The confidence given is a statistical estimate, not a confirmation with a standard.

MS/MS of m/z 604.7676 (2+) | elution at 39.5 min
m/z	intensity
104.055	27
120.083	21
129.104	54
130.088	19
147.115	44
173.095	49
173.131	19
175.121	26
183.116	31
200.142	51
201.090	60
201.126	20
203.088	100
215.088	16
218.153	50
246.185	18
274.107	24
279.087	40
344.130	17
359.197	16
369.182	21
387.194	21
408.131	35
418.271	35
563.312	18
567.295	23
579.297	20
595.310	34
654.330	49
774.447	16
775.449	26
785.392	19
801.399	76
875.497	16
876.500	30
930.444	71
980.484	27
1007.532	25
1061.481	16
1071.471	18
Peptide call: M[+15.9949]MEFSYQTR (90%) / MM[+15.9949]EFSYQTR (10%)
Same sequence; the site is what is uncertain.
PTMs: oxidation on M1
Formula: C51H77N13O17S2
Precursor mass error: +16.9 ppm
Matched intensity: 32%
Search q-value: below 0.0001
Protein: Alpha-glycerophosphate oxidase (CKN69_02140, A0A7Z8D185)
Protein positions: 1-9
Protein's organism: Carnobacterium divergens
Neutral mass: 1207.521 Da
Fragment annotation for the first candidate:
104.055 → imm. M
120.083 → imm. F
175.121 → y1
215.088 → b2-CH4SO
279.087 → b2
344.130 → b3-CH4SO
408.131 → b3
567.295 → y4
654.330 → y5
801.399 → y6
930.444 → y7
1061.481 → y8

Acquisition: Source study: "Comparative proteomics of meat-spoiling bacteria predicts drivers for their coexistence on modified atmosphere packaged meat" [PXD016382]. Recorded for this sample: material: bacterial cells; medium: meat simulation medium; time: exponential growth phase. The digestion used trypsin. Fragmentation by HCD; spectra measured on Q Exactive HF-X.